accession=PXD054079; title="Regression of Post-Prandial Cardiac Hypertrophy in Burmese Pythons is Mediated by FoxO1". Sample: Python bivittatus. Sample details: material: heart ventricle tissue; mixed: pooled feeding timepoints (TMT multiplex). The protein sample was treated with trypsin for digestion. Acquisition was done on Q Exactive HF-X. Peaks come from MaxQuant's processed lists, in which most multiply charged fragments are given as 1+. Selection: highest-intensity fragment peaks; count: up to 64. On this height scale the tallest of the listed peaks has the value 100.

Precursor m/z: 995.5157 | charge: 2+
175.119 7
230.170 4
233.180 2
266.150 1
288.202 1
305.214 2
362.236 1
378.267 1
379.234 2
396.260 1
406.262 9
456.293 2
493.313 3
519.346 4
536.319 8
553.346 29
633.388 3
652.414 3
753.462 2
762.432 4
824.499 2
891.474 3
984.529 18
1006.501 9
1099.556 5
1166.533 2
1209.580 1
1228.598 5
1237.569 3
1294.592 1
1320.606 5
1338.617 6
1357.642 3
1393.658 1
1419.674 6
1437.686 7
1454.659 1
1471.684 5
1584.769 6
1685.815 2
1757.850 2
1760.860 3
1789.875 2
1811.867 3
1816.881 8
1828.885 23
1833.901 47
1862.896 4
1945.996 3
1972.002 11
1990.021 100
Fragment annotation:
- 175.119: y1
- 266.150: int(PPA)
- 288.202: y2
- 305.214: tag ion
- 378.267: a1
- 379.234: int(PPAI)
- 406.262: b1
- 456.293: y4
- 519.346: b2
- 536.319: y5-NH3
- 553.346: y5
- 633.388: b3
- 652.414: y6
- 753.462: y7
- 762.432: b4
- 824.499: y8
- 891.474: b5
- 984.529: y9
- 1006.501: b6
- 1099.556: y10
- 1166.533: b7
- 1209.580: a8
- 1228.598: y11
- 1237.569: b8
- 1320.606: b9-H2O
- 1338.617: b9
- 1357.642: y12
- 1419.674: b10-H2O
- 1437.686: b10
- 1454.659: y13-NH3
- 1471.684: y13
- 1584.769: y14
- 1685.815: b13-NH3
- 1990.021: parent
Possible peptides:
1) [TMTpro]-TLNEEDC[Carbamidomethyl]ATVPPAIR (confidence 99%)
Modified residues: a TMTpro tag on the N-terminus and carbamidomethylation on C7
Chemical formula: C78[13C]7H141N21[15N]2O29S
Monoisotopic mass: 1989.0162 Da
Precursor mass error: +0.3 ppm
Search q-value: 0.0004
Source protein: Succinate dehydrogenase [ubiquinone] flavoprotein subunit, mitochondrial (LOC103055336, A0A9F2RA87)
Position in protein: 423-437
Organism: Python bivittatus
Observed mass: 1989.017 Da
Order not fixed by the main ion series: P12-A13